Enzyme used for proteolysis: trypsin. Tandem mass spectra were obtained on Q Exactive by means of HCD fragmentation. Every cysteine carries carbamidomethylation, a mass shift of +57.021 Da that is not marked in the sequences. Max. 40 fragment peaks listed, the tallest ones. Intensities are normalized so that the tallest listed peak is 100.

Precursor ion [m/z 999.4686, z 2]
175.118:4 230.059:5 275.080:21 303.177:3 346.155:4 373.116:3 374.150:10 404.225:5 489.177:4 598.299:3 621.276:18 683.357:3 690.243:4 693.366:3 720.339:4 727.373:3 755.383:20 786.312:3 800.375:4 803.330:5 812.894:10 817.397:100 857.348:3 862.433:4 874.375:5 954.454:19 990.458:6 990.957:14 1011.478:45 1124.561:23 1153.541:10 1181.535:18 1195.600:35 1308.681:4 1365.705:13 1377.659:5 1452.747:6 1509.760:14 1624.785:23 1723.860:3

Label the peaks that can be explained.
175.118  y1
303.177  y3
404.225  y4
621.276  y6
720.339  y7
817.397  y8
954.454  y9
1011.478  y10
1124.561  y11
1195.600  y12
598.299  y12 2+
1308.681  y13
1365.705  y14
683.357  y14 2+
1452.747  y15
1509.760  y16
755.383  y16 2+
1624.785  y17
812.894  y17 2+
1723.860  y18
862.433  y18 2+
275.080  b2
374.150  b3
489.177  b4
690.243  b7
803.330  b8
874.375  b9
1181.535  b12
1377.659  b14
800.375  y8-NH3
786.312  b8-NH3
857.348  b9-NH3
346.155  a3
1153.541  a12
990.458  prec-H2O 2+
990.957  prec-NH3 2+

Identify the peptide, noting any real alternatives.
1. CNVN[+0.9840]GSGIALGHPVGCTGAR (prob. 0.99)

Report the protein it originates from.
Acetyl-CoA acetyltransferase (HMP0721_1667, E6MHW2, Pseudoramibacter alactolyticus), residues 343 to 362.

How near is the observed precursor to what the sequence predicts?
m/z calculated: 999.4676. Resulting error: +1.0 ppm.